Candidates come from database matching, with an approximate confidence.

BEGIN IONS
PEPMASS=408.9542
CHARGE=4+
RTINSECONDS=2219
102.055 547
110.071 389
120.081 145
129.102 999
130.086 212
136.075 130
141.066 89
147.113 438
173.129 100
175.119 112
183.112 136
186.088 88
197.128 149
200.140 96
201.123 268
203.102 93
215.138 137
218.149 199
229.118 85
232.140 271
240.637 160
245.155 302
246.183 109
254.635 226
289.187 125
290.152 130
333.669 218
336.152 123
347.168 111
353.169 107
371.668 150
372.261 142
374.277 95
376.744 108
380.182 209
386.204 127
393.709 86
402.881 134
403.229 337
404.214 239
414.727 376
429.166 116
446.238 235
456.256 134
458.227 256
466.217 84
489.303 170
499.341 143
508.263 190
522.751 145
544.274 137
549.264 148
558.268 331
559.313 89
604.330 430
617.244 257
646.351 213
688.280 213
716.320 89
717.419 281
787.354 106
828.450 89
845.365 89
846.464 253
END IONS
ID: AC(cam)RENGVEIDDKVK (0.99)
Monoisotopic mass: 1631.7937 Da
Mass error: -3.7 ppm
Backbone bonds with an ion: 8 of 13
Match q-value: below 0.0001
Organism: Bacteroides intestinalis
Neutral mass: 1631.788 Da
Residues the ladder does not order: A1-G6
Assignments: y(1) 147.113, y(2) 246.183, y(3) 374.277, y(4) 489.303, y(4)++ 245.155, y(5) 604.330, y(6) 717.419, y(7) 846.464, b(6) 688.280, b(7) 787.354, y(1)-H2O 129.102, y(1)-NH3 130.086, y(7)-H2O 828.450, y(7)-H2O++ 414.727, int. DDKV 458.227, Imm-E 102.055

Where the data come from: The proteins underwent trypsin digestion. Acquired on Orbitrap Exploris 480 with HCD.